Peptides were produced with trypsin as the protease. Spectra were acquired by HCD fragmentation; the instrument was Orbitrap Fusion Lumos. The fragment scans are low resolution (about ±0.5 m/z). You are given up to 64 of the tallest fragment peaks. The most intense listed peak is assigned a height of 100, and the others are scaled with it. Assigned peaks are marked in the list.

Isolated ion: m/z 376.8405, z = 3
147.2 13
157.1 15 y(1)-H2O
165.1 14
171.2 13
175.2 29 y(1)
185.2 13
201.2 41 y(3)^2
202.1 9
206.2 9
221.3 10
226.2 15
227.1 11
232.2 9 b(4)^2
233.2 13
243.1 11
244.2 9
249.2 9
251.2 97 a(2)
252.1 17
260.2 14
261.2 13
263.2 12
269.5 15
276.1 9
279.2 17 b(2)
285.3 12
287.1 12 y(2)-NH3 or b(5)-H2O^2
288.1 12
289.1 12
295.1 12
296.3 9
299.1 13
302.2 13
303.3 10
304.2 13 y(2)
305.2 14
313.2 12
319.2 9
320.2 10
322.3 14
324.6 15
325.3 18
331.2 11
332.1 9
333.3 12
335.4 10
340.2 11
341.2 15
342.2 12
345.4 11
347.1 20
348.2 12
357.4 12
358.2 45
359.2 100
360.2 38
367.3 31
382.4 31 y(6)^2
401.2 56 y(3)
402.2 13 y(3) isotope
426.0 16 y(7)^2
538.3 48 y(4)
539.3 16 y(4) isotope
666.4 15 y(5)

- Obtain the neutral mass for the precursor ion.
  Neutral mass = 3 × (m/z − 1.00728) = 1127.500 Da.

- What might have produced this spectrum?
  DYSPQHPER [firm, 99%]

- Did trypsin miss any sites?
  None present.

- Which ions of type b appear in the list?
  b2 and b4.